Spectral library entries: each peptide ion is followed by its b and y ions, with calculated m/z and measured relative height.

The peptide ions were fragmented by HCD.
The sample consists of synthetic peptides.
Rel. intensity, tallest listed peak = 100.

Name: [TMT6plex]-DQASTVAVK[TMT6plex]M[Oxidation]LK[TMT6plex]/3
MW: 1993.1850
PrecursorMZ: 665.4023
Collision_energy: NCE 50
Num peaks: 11
345.197 100 b1
376.276 52 y1
473.256 47 b2
489.360 19 y2
544.293 27 b3
631.325 27 b4
679.906 7 b9(2+)
732.373 31 b5
831.441 19 b6
902.478 28 b7
1001.547 8 b8

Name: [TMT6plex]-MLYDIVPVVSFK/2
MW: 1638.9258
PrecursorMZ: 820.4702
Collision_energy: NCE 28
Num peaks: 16
147.113 14 y1
294.181 21 y2
361.211 11 b1
381.213 36 y3
474.295 11 b2
480.282 14 y4
637.358 4 b3
676.403 39 y6
752.385 32 b4
865.469 36 b5
888.555 7 y8
964.538 100 b6
1160.659 14 b8
1166.646 4 y10
1259.727 7 b9
1346.759 7 b10

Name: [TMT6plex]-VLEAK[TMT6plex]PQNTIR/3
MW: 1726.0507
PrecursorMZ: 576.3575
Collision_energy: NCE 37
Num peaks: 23
175.119 74 y1
288.203 9 y2
329.239 33 b1
364.706 3 y6(2+)
389.251 3 y3
442.323 12 b2
500.334 100 b5(2+)
503.294 6 y4
548.860 3 b6(2+)
571.365 28 b3
578.854 28 y8(2+)
612.889 22 b7(2+)
642.402 11 b4
643.375 16 y9(2+)
669.911 29 b8(2+)
699.917 46 y10(2+)
720.435 29 b9(2+)
728.405 42 y6
776.977 25 b10(2+)
1085.663 3 y7
1156.700 3 y8
1285.743 3 y9
1398.827 5 y10

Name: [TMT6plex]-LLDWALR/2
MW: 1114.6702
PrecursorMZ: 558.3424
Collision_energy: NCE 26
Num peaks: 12
175.119 38 y1
288.203 1 y2
343.254 10 b1
359.240 1 y3
456.338 4 b2
545.319 97 y4
571.365 100 b3
660.346 3 y5
757.445 5 b4
773.430 7 y6
828.482 15 b5
941.566 12 b6